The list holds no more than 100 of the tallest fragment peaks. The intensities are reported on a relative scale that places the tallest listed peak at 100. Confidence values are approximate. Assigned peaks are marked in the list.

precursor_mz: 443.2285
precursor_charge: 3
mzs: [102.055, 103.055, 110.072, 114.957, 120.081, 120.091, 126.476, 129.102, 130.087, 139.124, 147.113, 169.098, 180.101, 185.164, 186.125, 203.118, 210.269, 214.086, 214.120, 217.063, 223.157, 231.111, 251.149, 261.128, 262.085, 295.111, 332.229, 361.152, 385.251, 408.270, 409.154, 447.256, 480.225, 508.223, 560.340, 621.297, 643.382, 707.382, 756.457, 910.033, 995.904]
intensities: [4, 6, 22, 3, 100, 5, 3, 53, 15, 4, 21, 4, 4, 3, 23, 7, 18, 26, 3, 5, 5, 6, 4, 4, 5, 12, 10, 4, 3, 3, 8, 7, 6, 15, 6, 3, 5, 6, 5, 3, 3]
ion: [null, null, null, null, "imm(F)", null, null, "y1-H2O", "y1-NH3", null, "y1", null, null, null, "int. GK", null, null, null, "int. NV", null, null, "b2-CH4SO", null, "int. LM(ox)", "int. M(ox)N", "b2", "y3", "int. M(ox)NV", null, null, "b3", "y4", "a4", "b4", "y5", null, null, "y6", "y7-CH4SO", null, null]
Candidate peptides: {"FM(ox)NVLM(ox)LDGKK": "99%"}
Mods: oxidation on M2 and oxidation on M6; Monoisotopic mass: 1326.6676 Da; Precursor error: -2.9 ppm; Bonds covered: 8 of 10; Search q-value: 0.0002; Protein's organism: Cupriavidus necator; Measured neutral mass: 1326.664 Da; Stretches of unproven order: F1-M2, G9-K10

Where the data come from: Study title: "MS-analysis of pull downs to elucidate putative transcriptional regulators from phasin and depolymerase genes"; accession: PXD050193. Organism(s): Cupriavidus necator H16. Recorded for this sample: strain: Re2058/pCB113 (derived from H16); material: promoter pull-down eluate from crude protein extract; medium: mineral salts medium with canola oil and urea; treatment: promoter DNA pull-down. Cleavage enzyme: trypsin. Instrument of acquisition: Q Exactive HF. Multiply charged fragments may be listed at their singly charged m/z, since the data were charge-deconvoluted.